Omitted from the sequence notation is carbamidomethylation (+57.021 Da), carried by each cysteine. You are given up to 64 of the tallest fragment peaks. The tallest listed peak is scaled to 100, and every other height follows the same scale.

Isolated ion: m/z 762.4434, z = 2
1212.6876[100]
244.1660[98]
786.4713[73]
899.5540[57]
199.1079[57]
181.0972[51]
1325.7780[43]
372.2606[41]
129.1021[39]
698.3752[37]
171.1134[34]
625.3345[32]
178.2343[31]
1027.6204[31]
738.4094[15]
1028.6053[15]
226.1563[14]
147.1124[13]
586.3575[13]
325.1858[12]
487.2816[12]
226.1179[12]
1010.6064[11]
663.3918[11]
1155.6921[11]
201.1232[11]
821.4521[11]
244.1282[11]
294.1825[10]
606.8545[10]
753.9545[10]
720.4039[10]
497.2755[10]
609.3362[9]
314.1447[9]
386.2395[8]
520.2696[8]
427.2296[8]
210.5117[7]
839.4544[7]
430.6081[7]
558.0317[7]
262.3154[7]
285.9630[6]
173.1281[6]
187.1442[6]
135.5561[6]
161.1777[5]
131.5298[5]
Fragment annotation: y1 at 147.1124; y2 at 244.1660; y3 at 372.2606; y4 at 487.2816; y5 at 586.3575; y7 at 786.4713; y8 at 899.5540; y9 at 1027.6204; y10 at 1155.6921; y11 at 1212.6876; y11^2+ at 606.8545; y12 at 1325.7780; y12^2+ at 663.3918; b2 at 199.1079; b5 at 497.2755; b6 at 625.3345; b7 at 738.4094; b8 at 839.4544; y1-H2O at 129.1021; y2-H2O at 226.1563; y9-NH3 at 1010.6064; b2-H2O at 181.0972; b3-H2O at 294.1825; b7-H2O at 720.4039; b8-H2O at 821.4521; a2 at 171.1134; internal TV-CO at 173.1281; internal TV at 201.1232; internal DK at 244.1282; internal GQQ at 314.1447; internal LGQQ at 427.2296
Likeliest peptide: PTLGQQITVVDKPK
Certainty: firm
Mods: none
Calculated mass: 1522.8719 Da
Backbone bonds with an ion: 12 of 13
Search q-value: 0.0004
Measured neutral mass: 1522.872 Da
Order not shown by the fragments: P1-T2

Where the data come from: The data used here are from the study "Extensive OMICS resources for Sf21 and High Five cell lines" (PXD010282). Species listed for the study: Spodoptera frugiperda and Trichoplusia ni. Recorded for this sample: strain: High Five; material: cells; extract: tryptic peptides, high pH reversed-phase prefractionated; method: MaxQuant Andromeda peak list, HCD FTMS. The protein sample was treated with trypsin for digestion. Fragment peaks have been charge-reduced to 1+ wherever their charge could be determined.